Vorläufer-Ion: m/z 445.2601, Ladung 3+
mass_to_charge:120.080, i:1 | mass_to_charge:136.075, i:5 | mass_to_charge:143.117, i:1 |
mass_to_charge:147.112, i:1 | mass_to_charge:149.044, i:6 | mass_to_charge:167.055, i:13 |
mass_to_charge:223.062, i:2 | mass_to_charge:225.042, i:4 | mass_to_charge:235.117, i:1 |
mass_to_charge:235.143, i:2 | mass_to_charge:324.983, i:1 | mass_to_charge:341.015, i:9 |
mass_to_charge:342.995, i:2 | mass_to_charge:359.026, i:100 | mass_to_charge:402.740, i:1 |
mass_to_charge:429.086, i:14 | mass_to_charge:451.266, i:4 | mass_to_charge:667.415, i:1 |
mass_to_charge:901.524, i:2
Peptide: VYGLPHFILFK, probability 0.90
Monoisotopic mass: 1332.7594 Da | Intensity explained: 10% | Bond coverage: 4 of 10 | Residues whose order the peaks leave open: V1-L4, F7-F10
Peak identities:
120.080 → Imm-F
136.075 → Imm-Y
147.112 → y1
235.143 → a2
402.740 → y6^2
451.266 → y7^2
667.415 → y5
901.524 → y7

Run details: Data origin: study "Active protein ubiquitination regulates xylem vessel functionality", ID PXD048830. The biological material was derived from Arabidopsis thaliana. Experimental condition: material: seedling; treatment: dexamethasone (DEX); dose: 10 uM; time: 6 h; medium: Murashige and Skoog medium; extract: ubiquitin remnant (K-ε-GG) peptide immunoprecipitation. The peptides result from digestion with trypsin. The measurements used Q Exactive Plus as the mass spectrometer and HCD for fragmentation.